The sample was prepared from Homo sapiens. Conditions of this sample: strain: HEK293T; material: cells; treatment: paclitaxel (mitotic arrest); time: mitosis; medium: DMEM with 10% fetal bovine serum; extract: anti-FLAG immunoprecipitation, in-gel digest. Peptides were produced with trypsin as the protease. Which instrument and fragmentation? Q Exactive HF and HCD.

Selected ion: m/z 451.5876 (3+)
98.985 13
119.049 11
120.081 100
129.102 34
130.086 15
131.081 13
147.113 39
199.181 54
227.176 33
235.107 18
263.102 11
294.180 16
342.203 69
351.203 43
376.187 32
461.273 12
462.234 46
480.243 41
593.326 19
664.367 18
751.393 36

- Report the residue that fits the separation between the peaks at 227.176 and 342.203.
  Observed 115.027, residue mass 115.027, matched to aspartate (D).

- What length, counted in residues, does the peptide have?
  Residues: 12.

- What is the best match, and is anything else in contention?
  IIDFLSALEGFK (confident, 99%)

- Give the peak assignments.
  - y1, 147.113
- y2, 294.180
- y3, 351.203
- y4, 480.243
- y5, 593.326
- y6, 664.367
- y7, 751.393
- b2, 227.176
- b3, 342.203
- y1-18, 129.102
- y1-17, 130.086
- y4-18, 462.234
- a2, 199.181
- internal DF-28, 235.107
- internal DF, 263.102
- internal IDF, 376.187
- F immonium, 120.081

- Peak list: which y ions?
  y1, y2, y3, y4, y5, y6 and y7.